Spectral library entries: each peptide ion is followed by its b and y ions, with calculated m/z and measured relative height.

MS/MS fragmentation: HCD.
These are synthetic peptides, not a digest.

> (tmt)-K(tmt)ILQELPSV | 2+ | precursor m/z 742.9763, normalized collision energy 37
205.118 [0.070] <y2>
302.171 [0.270] <y3>
471.331 [0.230] <b4^2>
535.852 [1.000] <b5^2>
587.428 [0.060] <b1>
592.394 [0.330] <b6^2>
640.921 [0.020] <b7^2>
684.437 [0.020] <b8^2>
700.512 [0.040] <b2>
813.596 [0.040] <b3>
941.655 [0.050] <b4>
1070.697 [0.150] <b5>
1183.781 [0.060] <b6>

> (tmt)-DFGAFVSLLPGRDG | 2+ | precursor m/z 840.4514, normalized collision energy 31
345.197 [0.860] <b1>
404.189 [0.050] <y4>
492.266 [0.300] <b2>
501.242 [1.000] <y5>
549.287 [0.190] <b3>
614.326 [0.240] <y6>
620.324 [0.420] <b4>
727.410 [0.100] <y7>
745.422 [0.460] <b12^2>
767.393 [0.500] <b5>
802.935 [0.930] <b13^2>
814.442 [0.480] <y8>
866.461 [0.450] <b6>
913.510 [0.270] <y9>
953.493 [0.370] <b7>
1060.579 [0.270] <y10>
1066.577 [0.380] <b8>
1131.616 [0.130] <y11>
1179.661 [0.590] <b9>
1188.637 [0.320] <y12>
1335.706 [0.510] <y13>

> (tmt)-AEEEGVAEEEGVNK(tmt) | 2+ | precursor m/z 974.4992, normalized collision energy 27
301.207 [0.507] <b1>
376.276 [0.768] <y1>
430.250 [0.623] <b2>
490.319 [0.942] <y2>
559.292 [0.652] <b3>
589.387 [0.116] <y3>
646.409 [0.985] <y4>
688.335 [0.870] <b4>
745.357 [0.420] <b5>
775.451 [0.464] <y5>
844.425 [1.000] <b6>
904.494 [0.623] <y6>
915.462 [0.478] <b7>
1033.536 [0.348] <y7>
1044.505 [0.435] <b8>
1104.573 [0.667] <y8>
1173.547 [0.232] <b9>
1203.642 [0.072] <y9>
1260.663 [0.406] <y10>
1302.590 [0.290] <b10>
1389.706 [0.101] <y11>
1458.680 [0.174] <b12>

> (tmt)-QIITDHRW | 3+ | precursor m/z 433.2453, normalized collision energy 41
249.632 [0.030] <y3^2>
358.229 [1.000] <b1>
361.198 [0.060] <y2>
471.313 [0.300] <b2>
498.257 [0.340] <y3>
584.397 [0.020] <b3>
613.284 [0.020] <y4>
714.332 [0.060] <y5>
827.416 [0.010] <y6>

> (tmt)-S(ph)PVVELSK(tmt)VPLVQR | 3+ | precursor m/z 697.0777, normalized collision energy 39
175.119 [0.440] <y1>
303.178 [0.080] <y2>
397.169 [0.850] <b1>
402.246 [0.030] <y3>
515.330 [0.020] <y4>
534.858 [0.060] <y7^2>
578.374 [0.080] <y8^2>
593.290 [0.070] <b3>
612.383 [0.480] <y5>
634.916 [0.300] <y9^2>
689.891 [0.100] <b8^2>
692.358 [0.060] <b4>
699.438 [0.270] <y10^2>
711.451 [0.110] <y6>
739.425 [0.160] <b9^2>
748.972 [0.230] <y11^2>
787.952 [0.010] <b10^2>
798.506 [0.050] <y12^2>
821.401 [0.040] <b5>
844.494 [0.050] <b11^2>
847.032 [1.000] <y13^2>
894.028 [0.040] <b12^2>
958.057 [0.040] <b13^2>
1068.709 [0.030] <y7>
1155.741 [0.050] <y8>
1268.825 [0.020] <y9>
1397.868 [0.020] <y10>
1496.936 [0.010] <y11>

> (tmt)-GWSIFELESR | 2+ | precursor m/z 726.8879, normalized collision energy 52
175.119 [0.860] <y1>
262.151 [1.000] <y2>
287.192 [0.850] <b1>
391.194 [0.060] <y3>
473.271 [0.380] <b2>
504.278 [0.090] <y4>
560.303 [0.750] <b3>
633.320 [0.010] <y5>
673.387 [0.280] <b4>
780.389 [0.020] <y6>
820.456 [0.090] <b5>
949.498 [0.030] <b6>